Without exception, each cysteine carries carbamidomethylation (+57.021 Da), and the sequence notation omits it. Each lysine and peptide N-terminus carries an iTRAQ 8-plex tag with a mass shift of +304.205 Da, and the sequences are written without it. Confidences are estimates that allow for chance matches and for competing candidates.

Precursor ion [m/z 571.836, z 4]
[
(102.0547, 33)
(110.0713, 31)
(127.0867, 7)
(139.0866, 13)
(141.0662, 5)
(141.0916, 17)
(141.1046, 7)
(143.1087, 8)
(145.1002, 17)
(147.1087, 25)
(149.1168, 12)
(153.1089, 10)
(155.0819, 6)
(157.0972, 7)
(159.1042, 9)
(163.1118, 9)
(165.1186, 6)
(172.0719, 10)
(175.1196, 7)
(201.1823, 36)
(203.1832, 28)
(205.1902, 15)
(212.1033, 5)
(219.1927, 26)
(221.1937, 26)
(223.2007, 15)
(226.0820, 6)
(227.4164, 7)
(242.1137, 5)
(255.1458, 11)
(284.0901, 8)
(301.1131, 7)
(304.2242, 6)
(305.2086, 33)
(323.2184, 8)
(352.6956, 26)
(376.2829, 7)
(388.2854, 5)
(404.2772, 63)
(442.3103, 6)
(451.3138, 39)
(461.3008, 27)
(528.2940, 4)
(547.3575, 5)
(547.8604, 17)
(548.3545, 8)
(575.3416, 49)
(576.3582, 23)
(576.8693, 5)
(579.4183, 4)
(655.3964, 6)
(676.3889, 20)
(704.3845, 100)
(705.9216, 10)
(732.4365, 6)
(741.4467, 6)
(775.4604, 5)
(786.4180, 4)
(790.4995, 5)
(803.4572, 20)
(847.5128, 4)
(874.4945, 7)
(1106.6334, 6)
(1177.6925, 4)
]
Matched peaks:
  451.3138 y1 +K
  442.3103 y2(2+) +K
  547.8604 y4(2+) +PN
  576.3582 y5(2+) +G
  655.3964 y7(2+) +GT
  705.9216 y8(2+) +T
  741.4467 y9(2+) +A
  404.2772 b1 +V
  461.3008 b2 +G
  575.3416 b3 +N
  704.3845 b4 +E
  803.4572 b5 +V
  874.4945 b6 +A
  732.4365 y9-18(2+)
  786.4180 b5-17
  376.2829 a1
  547.3575 a3
  676.3889 a4
  775.4604 a5
  301.1131 GNE internal
  102.0547 immonium E
  305.2086 tag ion
Peptide candidates:
#1 VGNEVATGTGPNKK (confidence 99%)
Modified residues: only the fixed ones; Order taken from the database: G8-T9, P11-N12

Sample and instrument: Sample source (organism): Capra hircus. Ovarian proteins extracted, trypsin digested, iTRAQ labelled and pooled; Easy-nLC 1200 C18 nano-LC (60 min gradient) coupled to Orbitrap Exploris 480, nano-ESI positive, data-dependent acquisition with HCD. Recorded for this sample: strain: Anhui white goat; material: ovary; itraq mix: prepubertal and pubertal ovaries. Digested with trypsin.